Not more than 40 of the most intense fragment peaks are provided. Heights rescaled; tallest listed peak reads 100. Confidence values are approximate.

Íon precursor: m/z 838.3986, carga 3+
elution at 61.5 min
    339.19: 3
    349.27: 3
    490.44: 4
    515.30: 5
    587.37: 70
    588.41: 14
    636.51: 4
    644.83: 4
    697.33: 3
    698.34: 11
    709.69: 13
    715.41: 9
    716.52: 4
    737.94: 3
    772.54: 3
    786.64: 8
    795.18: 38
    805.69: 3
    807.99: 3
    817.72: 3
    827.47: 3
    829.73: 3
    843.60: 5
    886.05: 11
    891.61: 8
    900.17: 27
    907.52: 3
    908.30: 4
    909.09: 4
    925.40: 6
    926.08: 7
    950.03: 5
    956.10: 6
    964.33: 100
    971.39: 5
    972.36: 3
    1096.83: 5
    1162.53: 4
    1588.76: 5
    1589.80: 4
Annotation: y3+ +GGK[+229.1629] (490.44) | y4+ +P (587.37) | y5+ +Q (715.41) | y9+ (1096.83) | b6+ (971.39) | b9++ +PGY (644.83) | b10++ +E (709.69) | b11++ +G (737.94) | b12+ +N (1588.76) | b12++ (795.18) | b13++ +P (843.60) | b15++ +IQ (964.33) | y5-H2O+ (697.33) | y5-NH3+ (698.34) | y7-H2O+ (907.52) | b12-NH3++ (786.64) | b14++ or b5+ (900.17) | y4+ isotope (588.41) | y5+ isotope (716.52) | b6+ isotope (972.36) | b12+ isotope (1589.80)
Leading candidate: [+229.1629]-RC[+45.9877]ESC[+45.9877]APGYEGNPIQPGGK[+229.1629], high, 99%
Elemental formula: C99[13C]8H171N27[15N]2O32S4
Bond coverage: 9 of 18
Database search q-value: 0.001
Source protein: Basement membrane-specific heparan sulfate proteoglycan core protein (HSPG2, P98160)
Stretches of unproven order: R1-A6, P7-Y9, G17-K19

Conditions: Organism of origin: Homo sapiens. Digestion protease: trypsin. Recorded with CID fragmentation (instrument: Orbitrap Fusion Lumos). Fragment tolerance: 0.5 m/z.